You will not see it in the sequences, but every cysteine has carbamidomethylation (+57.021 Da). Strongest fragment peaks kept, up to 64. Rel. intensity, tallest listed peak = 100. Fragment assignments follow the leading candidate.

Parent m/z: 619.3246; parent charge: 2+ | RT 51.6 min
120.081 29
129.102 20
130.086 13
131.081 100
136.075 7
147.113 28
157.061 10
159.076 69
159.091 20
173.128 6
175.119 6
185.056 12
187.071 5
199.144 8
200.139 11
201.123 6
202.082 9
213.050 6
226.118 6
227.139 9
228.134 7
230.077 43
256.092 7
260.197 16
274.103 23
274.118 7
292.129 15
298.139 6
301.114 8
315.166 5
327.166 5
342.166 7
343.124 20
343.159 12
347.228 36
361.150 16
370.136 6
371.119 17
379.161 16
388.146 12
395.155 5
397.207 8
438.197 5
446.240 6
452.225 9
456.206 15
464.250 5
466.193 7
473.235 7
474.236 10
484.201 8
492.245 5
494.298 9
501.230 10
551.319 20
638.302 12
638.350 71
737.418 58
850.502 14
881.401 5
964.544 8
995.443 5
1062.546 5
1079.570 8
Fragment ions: y1 147.113, y2 260.197, y3 347.228, y4 494.298, y5 551.319, y6 638.350, y7 737.418, y8 850.502, y9 964.544, y10 1079.570, b2 159.076, b3 274.103, b4 388.146, b5 501.230, y1-H2O 129.102, y1-NH3 130.086, y10-NH3 1062.546, b3-H2O 256.092, b4-H2O 370.136, b4-NH3 371.119, b5-NH3 484.201, a2 131.081, a5 473.235, internal SL-CO 173.128, internal AD 187.071, internal NL-CO 200.139, internal SL 201.123, internal DN-CO 202.082, internal NL 228.134, internal DN 230.077, internal SGF-H2O 274.118, internal SGF 292.129, internal ADN 301.114, internal DNL 343.159, internal SGFS 379.161, immonium F 120.081
Proposed sequence: SADNLVSGFSLK
Certainty: 0.99
Mods: none
Chemical formula: C54H88N14O19
Explained intensity: 75%
From protein: Plasma kallikrein (Klkb1, P26262)
Location: 181-192
Protein's organism: Mus musculus
Residues the ladder does not order: S1-A2

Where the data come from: organism=Mus musculus. The proteins underwent trypsin digestion. What were the spectra measured on? Q Exactive.